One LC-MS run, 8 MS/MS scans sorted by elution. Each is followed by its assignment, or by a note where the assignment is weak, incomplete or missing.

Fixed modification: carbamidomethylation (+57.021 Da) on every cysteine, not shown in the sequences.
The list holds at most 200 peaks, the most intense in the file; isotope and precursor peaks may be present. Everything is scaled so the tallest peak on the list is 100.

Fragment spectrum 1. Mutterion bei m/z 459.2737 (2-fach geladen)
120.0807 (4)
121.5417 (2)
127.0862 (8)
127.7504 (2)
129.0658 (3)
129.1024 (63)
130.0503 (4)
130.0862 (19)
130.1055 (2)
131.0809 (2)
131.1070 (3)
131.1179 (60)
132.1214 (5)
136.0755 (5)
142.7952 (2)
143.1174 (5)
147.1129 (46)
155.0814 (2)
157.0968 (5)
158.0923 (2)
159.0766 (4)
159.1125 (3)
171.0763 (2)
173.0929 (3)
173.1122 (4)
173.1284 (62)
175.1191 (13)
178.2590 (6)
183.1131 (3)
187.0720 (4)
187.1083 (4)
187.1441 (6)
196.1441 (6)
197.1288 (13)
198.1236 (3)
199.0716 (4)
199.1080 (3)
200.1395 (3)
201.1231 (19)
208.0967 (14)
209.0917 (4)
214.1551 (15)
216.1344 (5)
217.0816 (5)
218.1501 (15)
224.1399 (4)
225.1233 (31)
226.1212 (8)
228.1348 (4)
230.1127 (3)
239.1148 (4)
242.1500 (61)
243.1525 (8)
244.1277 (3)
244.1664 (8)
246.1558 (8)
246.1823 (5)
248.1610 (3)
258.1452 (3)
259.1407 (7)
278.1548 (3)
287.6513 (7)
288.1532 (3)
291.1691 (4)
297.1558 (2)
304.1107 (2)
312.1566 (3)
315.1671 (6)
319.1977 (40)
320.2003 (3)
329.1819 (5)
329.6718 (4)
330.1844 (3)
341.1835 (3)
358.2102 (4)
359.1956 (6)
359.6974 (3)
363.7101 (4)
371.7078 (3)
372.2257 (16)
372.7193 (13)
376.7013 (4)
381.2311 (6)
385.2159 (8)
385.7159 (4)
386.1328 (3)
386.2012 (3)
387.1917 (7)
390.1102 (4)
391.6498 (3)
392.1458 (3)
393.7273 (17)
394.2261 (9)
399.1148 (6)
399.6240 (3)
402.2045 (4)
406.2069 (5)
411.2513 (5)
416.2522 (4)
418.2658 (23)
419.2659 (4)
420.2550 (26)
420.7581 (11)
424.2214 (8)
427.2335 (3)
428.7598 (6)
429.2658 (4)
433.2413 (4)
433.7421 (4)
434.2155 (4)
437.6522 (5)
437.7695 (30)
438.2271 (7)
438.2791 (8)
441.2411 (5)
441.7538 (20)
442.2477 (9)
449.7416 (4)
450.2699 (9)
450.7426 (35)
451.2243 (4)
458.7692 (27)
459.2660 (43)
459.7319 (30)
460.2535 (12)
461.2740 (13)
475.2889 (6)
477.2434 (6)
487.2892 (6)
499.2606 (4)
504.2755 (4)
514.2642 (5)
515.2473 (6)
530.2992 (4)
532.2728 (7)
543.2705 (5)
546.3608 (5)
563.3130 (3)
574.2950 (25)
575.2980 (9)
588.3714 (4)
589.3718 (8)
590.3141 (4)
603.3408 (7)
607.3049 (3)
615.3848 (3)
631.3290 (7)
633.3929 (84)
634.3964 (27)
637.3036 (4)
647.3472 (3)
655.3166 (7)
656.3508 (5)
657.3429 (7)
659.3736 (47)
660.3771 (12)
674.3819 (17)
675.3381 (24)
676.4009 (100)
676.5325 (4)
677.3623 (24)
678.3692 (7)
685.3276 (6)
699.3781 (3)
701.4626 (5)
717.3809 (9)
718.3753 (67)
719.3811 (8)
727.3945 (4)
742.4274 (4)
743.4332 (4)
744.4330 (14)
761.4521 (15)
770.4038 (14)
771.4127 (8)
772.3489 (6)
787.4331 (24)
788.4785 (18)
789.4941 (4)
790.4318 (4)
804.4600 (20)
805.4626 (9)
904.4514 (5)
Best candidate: LQSK(carb)VTAK
How sure: 0.90
Not ruled out: none in contention
Modified residues: carbamylation on K4 | Elemental formula: C39H72N12O13 | Theoretical neutral mass: 916.5342 Da | Precursor error: -1.5 ppm | Intensity explained: 32% | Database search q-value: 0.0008 | Species: Mus musculus
What each peak is: 147.1129 is y1 | 218.1501 is y2 | 319.1977 is y3 | 418.2658 is y4 | 589.3718 is y5 | 676.4009 is y6 | 804.4600 is y7 | 242.1500 is b2 | 329.1819 is b3 | 129.1024 is y1-H2O | 130.0862 is y1-NH3 | 200.1395 is y2-H2O | 201.1231 is y2-NH3 | 659.3736 is y6-NH3 | 787.4331 is y7-NH3 | 393.7273 is y7-H2O(2+) | 224.1399 is b2-H2O | 225.1233 is b2-NH3 | 312.1566 is b3-NH3 | 214.1551 is a2 | 450.2699 is p-H2O(2+) | 358.2102 is int SK(carb)V | 372.2257 is int K(carb)VT | 130.1055 is y1-H2O+i | 243.1525 is b2+i | 320.2003 is y3+i | 394.2261 is y7-H2O(2+)+i | 419.2659 is y4+i | 660.3771 is y6-NH3+i | 805.4626 is y7+i

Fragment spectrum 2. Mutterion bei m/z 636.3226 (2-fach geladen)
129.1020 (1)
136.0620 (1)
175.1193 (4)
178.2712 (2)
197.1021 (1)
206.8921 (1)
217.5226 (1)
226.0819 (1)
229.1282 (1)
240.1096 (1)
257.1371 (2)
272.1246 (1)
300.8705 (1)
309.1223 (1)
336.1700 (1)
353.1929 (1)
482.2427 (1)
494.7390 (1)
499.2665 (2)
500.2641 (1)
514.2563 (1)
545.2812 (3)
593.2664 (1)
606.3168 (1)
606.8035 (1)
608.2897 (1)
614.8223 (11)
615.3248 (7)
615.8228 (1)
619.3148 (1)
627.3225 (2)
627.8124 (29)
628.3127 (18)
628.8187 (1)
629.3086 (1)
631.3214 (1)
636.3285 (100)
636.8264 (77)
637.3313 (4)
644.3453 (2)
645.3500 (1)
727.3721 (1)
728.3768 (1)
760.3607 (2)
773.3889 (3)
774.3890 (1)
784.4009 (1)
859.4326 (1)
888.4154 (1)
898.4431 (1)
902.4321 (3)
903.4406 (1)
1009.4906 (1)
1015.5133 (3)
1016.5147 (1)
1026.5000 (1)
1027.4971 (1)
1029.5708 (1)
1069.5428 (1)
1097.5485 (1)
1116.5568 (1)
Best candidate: (carb)-GRLEEVGNQAR
How sure: 0.85
Not ruled out: anything else, 0.15
Modified residues: carbamylation on the N-terminus | Elemental formula: C50H86N20O19 | Theoretical neutral mass: 1270.6378 Da | Precursor error: -5.6 ppm | Intensity explained: 86% | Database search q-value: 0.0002 | Species: Mus musculus
What each peak is: 175.1193 is y1 | 545.2812 is y5 | 644.3453 is y6 | 773.3889 is y7 | 902.4321 is y8 | 1015.5133 is y9 | 257.1371 is b2 | 499.2665 is b4 | 727.3721 is b6 | 784.4009 is b7 | 898.4431 is b8 | 1026.5000 is b9 | 1097.5485 is b10 | 229.1282 is y2-NH3 | 240.1096 is b2-NH3 | 353.1929 is b3-NH3 | 482.2427 is b4-NH3 | 1009.4906 is b9-NH3 | 1069.5428 is a10 | 627.3225 is p-H2O(2+) | 627.8124 is p-NH3(2+) | 636.3285 is p(2+) | 628.3127 is p-NH3(2+)+i | 628.8187 is p-NH3(2+)+2i | 636.8264 is p(2+)+i | 637.3313 is p(2+)+2i | 645.3500 is y6+i | 728.3768 is b6+i | 774.3890 is y7+i | 903.4406 is y8+i | 1016.5147 is y9+i | 1027.4971 is b9+i

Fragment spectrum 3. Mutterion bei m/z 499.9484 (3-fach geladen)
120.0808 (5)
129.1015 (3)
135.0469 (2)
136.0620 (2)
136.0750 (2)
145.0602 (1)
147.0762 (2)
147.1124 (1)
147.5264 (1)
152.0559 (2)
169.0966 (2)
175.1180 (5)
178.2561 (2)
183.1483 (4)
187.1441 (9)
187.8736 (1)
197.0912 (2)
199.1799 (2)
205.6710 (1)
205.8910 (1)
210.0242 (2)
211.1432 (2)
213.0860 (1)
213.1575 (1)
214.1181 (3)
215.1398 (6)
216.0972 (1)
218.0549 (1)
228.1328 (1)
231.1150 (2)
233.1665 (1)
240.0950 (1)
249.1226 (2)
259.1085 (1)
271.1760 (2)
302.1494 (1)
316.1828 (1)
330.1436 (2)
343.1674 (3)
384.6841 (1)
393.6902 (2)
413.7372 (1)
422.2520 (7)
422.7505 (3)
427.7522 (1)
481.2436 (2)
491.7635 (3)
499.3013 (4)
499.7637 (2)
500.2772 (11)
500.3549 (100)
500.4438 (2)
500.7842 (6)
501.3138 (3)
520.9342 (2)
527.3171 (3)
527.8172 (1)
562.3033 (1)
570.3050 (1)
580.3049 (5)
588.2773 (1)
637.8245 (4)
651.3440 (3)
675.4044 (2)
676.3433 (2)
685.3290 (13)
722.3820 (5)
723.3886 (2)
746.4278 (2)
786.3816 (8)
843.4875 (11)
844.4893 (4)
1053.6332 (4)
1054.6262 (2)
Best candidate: VNTEPLPAIEKTGK with an M+1 precursor
How sure: 0.90
Not ruled out: none in contention
Modified residues: none | Elemental formula: C66H113N17O22 | Theoretical neutral mass: 1495.8246 Da | Intensity explained: 15% | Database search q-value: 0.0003
What each peak is: 147.1124 is y1 | 675.4044 is y6 | 746.4278 is y7 | 843.4875 is y8 | 422.2520 is y8(2+) | 1053.6332 is y10 | 527.3171 is y10(2+) | 214.1181 is b2 | 129.1015 is y1-H2O | 413.7372 is y8-NH3(2+) | 197.0912 is b2-NH3 | 422.7505 is y8(2+)+i | 527.8172 is y10(2+)+i | 844.4893 is y8+i

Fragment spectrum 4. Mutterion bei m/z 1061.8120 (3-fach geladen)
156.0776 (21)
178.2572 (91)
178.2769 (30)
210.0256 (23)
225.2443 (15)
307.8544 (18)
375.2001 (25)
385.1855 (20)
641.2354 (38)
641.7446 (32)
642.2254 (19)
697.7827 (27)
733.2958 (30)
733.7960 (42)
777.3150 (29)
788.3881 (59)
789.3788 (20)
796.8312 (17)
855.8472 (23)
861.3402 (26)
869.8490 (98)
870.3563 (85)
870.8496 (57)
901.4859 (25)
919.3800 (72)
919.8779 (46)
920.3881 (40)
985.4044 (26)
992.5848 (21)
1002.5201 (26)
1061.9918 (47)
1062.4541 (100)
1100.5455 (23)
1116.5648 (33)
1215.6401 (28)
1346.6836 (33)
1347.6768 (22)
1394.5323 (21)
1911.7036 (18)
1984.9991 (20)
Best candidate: CNVSN(-nh3)THTSHCLASGEVMVNTLGDLQGNGK
How sure: 0.20
Not ruled out: CN(-nh3)VSNTHTSHCLASGEVMVNTLGDLQGNGK, 0.20; anything else, 0.60
The doubt is over which residue is modified.
What each peak is, assuming the first: 375.2001 is y4 | 788.3881 is y8 | 901.4859 is y9 | 1002.5201 is y10 | 1116.5648 is y11 | 1215.6401 is y12 | 1346.6836 is y13 | 1100.5455 is y21(2+) | 641.2354 is b11(2+) | 1394.5323 is b12 | 697.7827 is b12(2+) | 733.2958 is b13(2+) | 869.8490 is b16(2+) | 919.3800 is b17(2+) | 642.2254 is b6-NH3 | 861.3402 is b16-NH3(2+) | 733.7960 is b13(2+)+i | 870.3563 is b16(2+)+i | 919.8779 is b17(2+)+i | 1347.6768 is y13+i

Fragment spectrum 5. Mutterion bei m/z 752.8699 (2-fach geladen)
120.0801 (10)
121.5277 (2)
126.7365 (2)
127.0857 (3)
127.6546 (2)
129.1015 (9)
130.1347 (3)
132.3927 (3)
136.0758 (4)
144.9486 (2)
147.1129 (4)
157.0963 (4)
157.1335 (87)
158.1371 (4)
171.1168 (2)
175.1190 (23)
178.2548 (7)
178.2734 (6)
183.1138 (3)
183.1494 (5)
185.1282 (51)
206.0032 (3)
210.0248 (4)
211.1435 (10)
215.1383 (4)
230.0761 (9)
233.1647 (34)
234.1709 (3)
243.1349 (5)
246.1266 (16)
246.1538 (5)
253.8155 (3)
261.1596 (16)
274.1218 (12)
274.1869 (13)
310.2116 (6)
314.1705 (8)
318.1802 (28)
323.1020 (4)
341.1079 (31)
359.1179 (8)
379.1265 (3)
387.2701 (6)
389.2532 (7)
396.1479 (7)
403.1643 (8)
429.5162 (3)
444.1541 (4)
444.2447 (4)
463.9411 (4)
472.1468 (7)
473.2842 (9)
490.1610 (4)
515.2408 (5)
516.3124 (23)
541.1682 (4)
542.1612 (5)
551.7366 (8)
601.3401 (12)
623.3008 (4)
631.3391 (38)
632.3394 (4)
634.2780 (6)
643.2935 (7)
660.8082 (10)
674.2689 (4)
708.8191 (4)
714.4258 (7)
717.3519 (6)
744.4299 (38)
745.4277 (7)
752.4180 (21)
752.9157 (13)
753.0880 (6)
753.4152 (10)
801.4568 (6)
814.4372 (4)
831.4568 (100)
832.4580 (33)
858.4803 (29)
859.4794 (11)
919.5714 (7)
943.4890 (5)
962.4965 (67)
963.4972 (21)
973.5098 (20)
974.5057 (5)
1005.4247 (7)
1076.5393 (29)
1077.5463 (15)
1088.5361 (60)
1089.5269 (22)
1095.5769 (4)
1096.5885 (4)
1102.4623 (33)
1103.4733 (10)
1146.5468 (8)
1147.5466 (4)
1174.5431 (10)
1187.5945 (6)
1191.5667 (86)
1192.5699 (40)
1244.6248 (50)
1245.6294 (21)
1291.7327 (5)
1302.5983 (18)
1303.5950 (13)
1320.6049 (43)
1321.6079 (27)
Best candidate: ALEN(deam)NMSLDEIVR
How sure: 0.99
Not ruled out: none in contention
Modified residues: deamidation on N4 | Elemental formula: C62H105N17O24S | Theoretical neutral mass: 1503.7239 Da | Precursor error: +0.9 ppm | Intensity explained: 56% | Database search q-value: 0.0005 | Species: Mus musculus
What each peak is: 175.1190 is y1 | 274.1869 is y2 | 387.2701 is y3 | 516.3124 is y4 | 631.3391 is y5 | 744.4299 is y6 | 831.4568 is y7 | 962.4965 is y8 | 1076.5393 is y9 | 1191.5667 is y10 | 1320.6049 is y11 | 660.8082 is y11(2+) | 717.3519 is y12(2+) | 185.1282 is b2 | 314.1705 is b3 | 814.4372 is y7-NH3 | 1174.5431 is y10-NH3 | 1302.5983 is y11-H2O | 157.1335 is a2 | 215.1383 is int LE-CO | 230.0761 is int N(deam)N | 243.1349 is int LE | 341.1079 is int EN(deam)N-H2O | 359.1179 is int EN(deam)N | 490.1610 is int EN(deam)NM | 158.1371 is a2+i | 632.3394 is y5+i | 745.4277 is y6+i | 832.4580 is y7+i | 963.4972 is y8+i | 1077.5463 is y9+i | 1192.5699 is y10+i | 1303.5950 is y11-H2O+i | 1321.6079 is y11+i

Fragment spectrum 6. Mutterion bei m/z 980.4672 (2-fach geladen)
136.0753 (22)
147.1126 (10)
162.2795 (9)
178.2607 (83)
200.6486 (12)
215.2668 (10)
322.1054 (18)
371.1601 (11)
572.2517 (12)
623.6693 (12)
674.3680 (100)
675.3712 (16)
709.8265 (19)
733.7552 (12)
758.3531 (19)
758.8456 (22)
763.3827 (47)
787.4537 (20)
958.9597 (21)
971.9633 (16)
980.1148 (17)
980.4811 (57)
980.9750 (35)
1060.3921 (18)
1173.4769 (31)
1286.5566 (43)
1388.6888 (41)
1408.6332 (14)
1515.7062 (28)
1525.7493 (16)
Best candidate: (carb)-DYLHGDNSDIIPTDTIK
How sure: 0.35
Not ruled out: anything else, 0.65
What each peak is: 147.1126 is y1 | 674.3680 is y6 | 787.4537 is y7 | 1388.6888 is y13 | 1525.7493 is y14 | 763.3827 is y14(2+) | 322.1054 is b2 | 572.2517 is b4 | 1060.3921 is b9 | 1173.4769 is b10 | 1286.5566 is b11 | 971.9633 is p-NH3(2+) | 136.0753 is Y immonium | 675.3712 is y6+i

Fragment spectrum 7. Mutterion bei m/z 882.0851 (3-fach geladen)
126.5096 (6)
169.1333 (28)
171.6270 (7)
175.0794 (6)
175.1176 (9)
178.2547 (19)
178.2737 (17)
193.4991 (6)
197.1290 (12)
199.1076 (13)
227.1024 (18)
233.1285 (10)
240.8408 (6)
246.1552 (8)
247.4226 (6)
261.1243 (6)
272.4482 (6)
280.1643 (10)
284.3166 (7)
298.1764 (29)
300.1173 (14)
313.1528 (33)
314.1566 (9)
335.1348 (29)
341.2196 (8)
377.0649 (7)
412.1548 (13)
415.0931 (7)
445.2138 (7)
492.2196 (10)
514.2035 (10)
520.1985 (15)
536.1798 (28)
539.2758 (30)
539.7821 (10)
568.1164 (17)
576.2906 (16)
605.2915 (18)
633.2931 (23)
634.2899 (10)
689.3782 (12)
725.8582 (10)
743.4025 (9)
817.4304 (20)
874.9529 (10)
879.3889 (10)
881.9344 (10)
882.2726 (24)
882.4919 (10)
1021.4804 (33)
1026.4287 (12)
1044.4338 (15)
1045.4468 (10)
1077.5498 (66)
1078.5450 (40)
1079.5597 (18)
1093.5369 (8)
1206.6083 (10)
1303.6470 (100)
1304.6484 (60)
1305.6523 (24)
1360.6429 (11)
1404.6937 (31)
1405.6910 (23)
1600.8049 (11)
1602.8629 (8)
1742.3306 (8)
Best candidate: PSDYGIYTM(ox)PVTPEPYQLCAVAR
How sure: 0.99
Not ruled out: none in contention
Modified residues: oxidation on M9 | Elemental formula: C118H178N28O37S2 | Theoretical neutral mass: 2643.2349 Da | Precursor error: -0.5 ppm | Intensity explained: 63% | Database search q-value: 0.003 | Species: Mus musculus
What each peak is: 175.1176 is y1 | 246.1552 is y2 | 576.2906 is y5 | 689.3782 is y6 | 817.4304 is y7 | 1077.5498 is y9 | 539.2758 is y9(2+) | 1206.6083 is y10 | 1303.6470 is y11 | 1404.6937 is y12 | 1600.8049 is y14 | 300.1173 is b3 | 520.1985 is b5 | 633.2931 is b6 | 1044.4338 is b9 | 879.3889 is b8-H2O | 1026.4287 is b9-H2O | 605.2915 is a6 | 169.1333 is int PV-CO | 197.1290 is int PV | 199.1076 is int TP | 227.1024 is int PE | 233.1285 is int PY-CO | 261.1243 is int PY | 280.1643 is int PVT-H2O | 298.1764 is int PVT | 412.1548 is int YTM(ox) | 445.2138 is int TM(ox)PV | 539.7821 is y9(2+)+i | 1078.5450 is y9+i | 1304.6484 is y11+i | 1305.6523 is y11+2i | 1405.6910 is y12+i

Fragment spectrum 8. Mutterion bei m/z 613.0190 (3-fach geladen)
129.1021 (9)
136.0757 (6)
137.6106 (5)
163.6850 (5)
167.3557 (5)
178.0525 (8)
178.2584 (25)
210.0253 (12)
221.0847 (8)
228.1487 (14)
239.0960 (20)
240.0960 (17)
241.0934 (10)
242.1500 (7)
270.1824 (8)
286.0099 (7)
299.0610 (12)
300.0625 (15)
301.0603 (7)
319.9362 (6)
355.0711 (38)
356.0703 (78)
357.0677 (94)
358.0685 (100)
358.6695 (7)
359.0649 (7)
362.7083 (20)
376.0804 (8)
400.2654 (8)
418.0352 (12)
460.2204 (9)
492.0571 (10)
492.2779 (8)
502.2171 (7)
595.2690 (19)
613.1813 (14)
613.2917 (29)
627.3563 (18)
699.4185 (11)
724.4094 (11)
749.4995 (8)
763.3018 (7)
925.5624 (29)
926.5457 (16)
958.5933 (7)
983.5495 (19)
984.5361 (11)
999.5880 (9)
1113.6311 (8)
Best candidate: (carb)-ILIRPLYSNPPLNGAR
How sure: 0.30
Not ruled out: anything else, 0.70
What each peak is: 627.3563 is y6 | 724.4094 is y7 | 362.7083 is y7(2+) | 270.1824 is b2 | 749.4995 is b6 | 999.5880 is b8 | 1113.6311 is b9 | 129.1021 is a1 | 136.0757 is Y immonium

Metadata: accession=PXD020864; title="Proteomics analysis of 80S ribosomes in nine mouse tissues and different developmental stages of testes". The biological material was derived from Mus musculus. The sample: material: liver; time: adult; extract: 80S ribosome (monosome) proteins. Proteins were cut into peptides with trypsin. Spectra were recorded on Orbitrap Fusion Lumos using HCD fragmentation.